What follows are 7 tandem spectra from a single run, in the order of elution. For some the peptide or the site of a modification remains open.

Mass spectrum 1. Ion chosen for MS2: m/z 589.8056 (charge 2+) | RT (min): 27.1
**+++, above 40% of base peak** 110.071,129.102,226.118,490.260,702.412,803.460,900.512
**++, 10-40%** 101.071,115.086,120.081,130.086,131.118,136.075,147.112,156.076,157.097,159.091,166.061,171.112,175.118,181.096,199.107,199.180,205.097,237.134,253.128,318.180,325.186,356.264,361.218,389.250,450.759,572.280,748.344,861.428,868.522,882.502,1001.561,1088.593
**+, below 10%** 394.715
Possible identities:
1. FGLLDEDGK[Carbamidomethyl]K 0.75
Neutral mass: 1177.597 Da
Fragment assignments: y1 147.112; y3 389.250; y6 748.344; y7 861.428; b2 205.097; b3 318.180; y1-H2O 129.102; y1-NH3 130.086; imm(F) 120.081

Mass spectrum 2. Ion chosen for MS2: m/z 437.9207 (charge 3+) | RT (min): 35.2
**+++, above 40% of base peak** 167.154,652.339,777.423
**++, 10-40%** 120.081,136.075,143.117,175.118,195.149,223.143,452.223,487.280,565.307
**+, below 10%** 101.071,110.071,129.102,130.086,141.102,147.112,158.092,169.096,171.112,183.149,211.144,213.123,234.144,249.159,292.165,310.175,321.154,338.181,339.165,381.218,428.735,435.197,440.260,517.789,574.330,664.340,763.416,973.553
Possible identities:
1. GLPAPIEK[Carboxymethyl]TISK 0.35
Neutral mass: 1310.740 Da
Fragment assignments: y1 147.112; y2 234.144; y6 763.416; y8 973.553; y8++ 487.280; y10+++ 381.218; b2 171.112; y1-H2O 129.102; y1-NH3 130.086; a2 143.117

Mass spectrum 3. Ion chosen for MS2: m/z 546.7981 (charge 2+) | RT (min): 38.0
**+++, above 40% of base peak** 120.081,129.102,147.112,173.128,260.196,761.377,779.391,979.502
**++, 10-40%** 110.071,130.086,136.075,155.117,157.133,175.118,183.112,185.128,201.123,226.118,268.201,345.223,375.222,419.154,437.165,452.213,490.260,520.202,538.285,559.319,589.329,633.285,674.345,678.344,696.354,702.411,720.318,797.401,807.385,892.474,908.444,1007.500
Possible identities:
1. LSIT[Dehydrated]GTYDLK 0.65
2. LSITGT[Dehydrated]YDLK 0.20
The peaks do not settle the modification site.
Protein: Alpha-1-antitrypsin (SERPINA1, P01009) | Neutral mass: 1091.582 Da
Fragment assignments for the first candidate: y1 147.112; y2 260.196; y3 375.222; y4 538.285; y6 696.354; y7 779.391; y8 892.474; y9 979.502; y9++ 490.260; b2 201.123; y1-H2O 129.102; y1-NH3 130.086; y6-H2O 678.344; y7-H2O 761.377; b2-H2O 183.112; a2 173.128; internal GTYD 437.165; imm(Y) 136.075

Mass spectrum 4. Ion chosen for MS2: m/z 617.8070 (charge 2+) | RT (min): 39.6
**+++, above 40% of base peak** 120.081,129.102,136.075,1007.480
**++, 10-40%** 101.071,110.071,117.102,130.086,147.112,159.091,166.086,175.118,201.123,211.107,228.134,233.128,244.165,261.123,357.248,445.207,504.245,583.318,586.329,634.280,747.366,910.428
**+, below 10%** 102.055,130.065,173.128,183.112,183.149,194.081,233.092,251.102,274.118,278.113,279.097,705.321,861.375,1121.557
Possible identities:
1. VQPYLD[Dehydrated]DFQK 0.45
2. VQPYLDD[Dehydrated]FQK 0.45
The peaks do not settle the modification site.
Protein: Apolipoprotein A-I (APOA1, P02647) | Neutral mass: 1233.599 Da
Fragment assignments for the first candidate: y1 147.112; y5 634.280; y6 747.366; y7 910.428; y8 1007.480; y8++ 504.245; b2 228.134; y1-H2O 129.102; y1-NH3 130.086; b2-NH3 211.107; b5-H2O 583.318; internal PY-CO 233.128; internal PY 261.123; imm(Q) 101.071; imm(F) 120.081; imm(Y) 136.075

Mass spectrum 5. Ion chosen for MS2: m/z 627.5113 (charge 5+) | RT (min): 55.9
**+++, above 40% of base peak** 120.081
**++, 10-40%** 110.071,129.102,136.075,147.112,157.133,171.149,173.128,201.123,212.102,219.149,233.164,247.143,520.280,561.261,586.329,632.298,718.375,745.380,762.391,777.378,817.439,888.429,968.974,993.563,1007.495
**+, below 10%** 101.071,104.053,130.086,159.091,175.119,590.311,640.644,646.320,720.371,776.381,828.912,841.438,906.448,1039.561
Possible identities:
1. [Carbamidomethyl]-TAQEGDHGSHVYTKALLAYAFALAGNQDK 0.15
2. TAQEGDHGSHVYTK[Carbamidomethyl]ALLAYAFALAGNQDK 0.10
3. TAQEGDH[Carbamidomethyl]GSHVYTKALLAYAFALAGNQDK 0.05
4. TAQEGDHGSH[Carbamidomethyl]VYTKALLAYAFALAGNQDK 0.05
The peaks do not settle the modification site.
Neutral mass: 3132.520 Da
Fragment assignments for the first candidate: y1 147.112; y5 561.261; y6 632.298; y7 745.380; b18++ 968.974; b18+++ 646.320; y1-H2O 129.102; y1-NH3 130.086; b2-H2O 212.102; imm(Q) 101.071; imm(H) 110.071; imm(F) 120.081; imm(Y) 136.075

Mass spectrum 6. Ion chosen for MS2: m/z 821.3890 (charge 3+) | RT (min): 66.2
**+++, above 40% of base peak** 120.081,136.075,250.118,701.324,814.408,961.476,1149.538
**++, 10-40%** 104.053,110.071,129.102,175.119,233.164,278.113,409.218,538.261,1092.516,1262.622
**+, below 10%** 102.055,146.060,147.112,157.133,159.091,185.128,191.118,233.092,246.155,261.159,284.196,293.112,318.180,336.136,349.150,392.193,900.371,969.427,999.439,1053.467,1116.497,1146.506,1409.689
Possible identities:
1. NYAEAK[Hex]DVFLGMFLYEYAR 0.90
Monoisotopic mass: 2461.1512 Da | Error: -2.4 ppm | Bonds covered: 13 of 18 | Protein: Albumin (ALB, P02768) | Neutral mass: 2461.145 Da | Order not shown by the fragments: N1-Y2, E4-V8
Fragment assignments: y1 175.119; y2 246.155; y3 409.218; y4 538.261; y5 701.324; y6 814.408; y7 961.476; y8 1092.516; y9 1149.538; y10 1262.622; y11 1409.689; b2 278.113; b3 349.150; b8 1053.467; y3-NH3 392.193; a2 250.118; internal FL-CO 233.164; internal FL 261.159; internal YE 293.112; internal FLG 318.180; internal GMF 336.136; imm(E) 102.055; imm(M) 104.053; imm(F) 120.081; imm(Y) 136.075

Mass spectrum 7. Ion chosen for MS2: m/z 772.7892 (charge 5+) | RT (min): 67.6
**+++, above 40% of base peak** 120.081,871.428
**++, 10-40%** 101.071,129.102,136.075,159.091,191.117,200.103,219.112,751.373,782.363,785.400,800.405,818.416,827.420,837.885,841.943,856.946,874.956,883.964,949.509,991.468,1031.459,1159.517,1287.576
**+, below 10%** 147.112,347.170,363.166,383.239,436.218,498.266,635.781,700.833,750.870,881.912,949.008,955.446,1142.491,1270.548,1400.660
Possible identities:
1. FK[Hex]DLGEENFKALVLIAFAQYLQQC[Carbamidomethyl]PFEDHVK 0.30
2. FKDLGEENFK[Hex]ALVLIAFAQYLQQC[Carbamidomethyl]PFEDHVK 0.10
The peaks do not settle the modification site.
Neutral mass: 3858.910 Da
Fragment assignments for the first candidate: y1 147.112; y3 383.239; y4 498.266; y7 871.428; y7++ 436.218; y8 1031.459; y9 1159.517; y10 1287.576; y11 1400.660; y11++ 700.833; y12++ 782.363; y14++ 881.912; y15++ 955.446; b13++ 827.420; b14++ 883.964; y1-H2O 129.102; y9-NH3 1142.491; y10-NH3 1270.548; y10-NH3++ 635.781; y13-NH3++ 837.885; b13-H2O++ 818.416; b14-H2O++ 874.956; internal AF-CO 191.117; internal AQ 200.103; internal AF 219.112; internal FAQ 347.170; internal AQY 363.166; imm(Q) 101.071; imm(F) 120.081; imm(Y) 136.075

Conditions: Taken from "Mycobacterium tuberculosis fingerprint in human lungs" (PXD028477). Organisms in this study: Homo sapiens and Mycobacterium tuberculosis H37Rv. Experimental condition: material: exhaled breath condensate; extract: total protein, trypsin digest. Proteolysis was carried out with trypsin. Spectra from Q Exactive HF-X.